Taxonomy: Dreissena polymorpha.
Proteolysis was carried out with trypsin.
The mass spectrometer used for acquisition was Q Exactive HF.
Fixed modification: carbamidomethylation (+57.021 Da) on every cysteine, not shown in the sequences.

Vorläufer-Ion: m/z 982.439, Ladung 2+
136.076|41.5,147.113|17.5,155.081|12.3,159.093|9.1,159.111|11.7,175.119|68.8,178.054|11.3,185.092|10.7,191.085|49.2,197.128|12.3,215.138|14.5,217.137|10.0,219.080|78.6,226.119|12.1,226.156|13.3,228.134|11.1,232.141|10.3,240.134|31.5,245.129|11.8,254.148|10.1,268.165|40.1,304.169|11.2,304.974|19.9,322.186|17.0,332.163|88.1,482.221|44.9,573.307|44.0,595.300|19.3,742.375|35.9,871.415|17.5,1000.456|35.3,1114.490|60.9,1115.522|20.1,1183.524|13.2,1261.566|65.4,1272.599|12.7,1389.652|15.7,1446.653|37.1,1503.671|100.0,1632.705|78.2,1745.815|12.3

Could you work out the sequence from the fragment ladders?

Precursor m/z 982.439 at 2+ works out to 1962.863 Da neutral mass.

Starting from water plus a proton (19.018), the y series reads from the C-terminus:
y1 175.119: +156.101 = R
y2 322.186: +147.067 = F
y3 482.221: +160.035 = C(+57.02)
y4 595.300: +113.079 = L/I
y5 742.375: +147.075 = F
y6 871.415: +129.040 = E
y7 1000.456: +129.041 = E
y8 1114.490: +114.034 = N
y9 1261.566: +147.076 = F
y11 1446.653: +185.087 = a mass that would fit A + N, or G + Q
y12 1503.671: +57.018 = G
y13 1632.705: +129.034 = E
Last y ion to whole peptide (MH+): 331.17 = residues left unassigned

For the b series, read from the N-terminus and start from a proton (1.007):
b2 219.080: +218.073 = a mass that would fit A + M(+15.99), or M + S
b3 332.163: +113.083 = L/I

Partial sequence: (218.073 Da)LEG(185.087 Da)FNEEFLCFR. Leu and Ile weigh the same, so both are written L.

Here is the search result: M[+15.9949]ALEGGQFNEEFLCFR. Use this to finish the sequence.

218.073 Da is M[+15.9949]A, whose residues add up to 218.073.
185.087 Da is GQ, whose residues add up to 185.080.
The whole peptide comes to 1962.860 Da, against 1962.863 measured.

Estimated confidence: near certain, 99%
Assigned peaks: y12 1503.671; b3 332.163; b2 219.080; y13 1632.705; y1 175.119; y9 1261.566; y8 1114.490; a2 191.085; y3 482.221; b3-CH4SO 268.165; y11 1446.653; y5 742.375; y7 1000.456; y4 595.300; y6 871.415; y2 322.186; y10 1389.652; y14 1745.815; b2-CH4SO 155.081; a3 304.169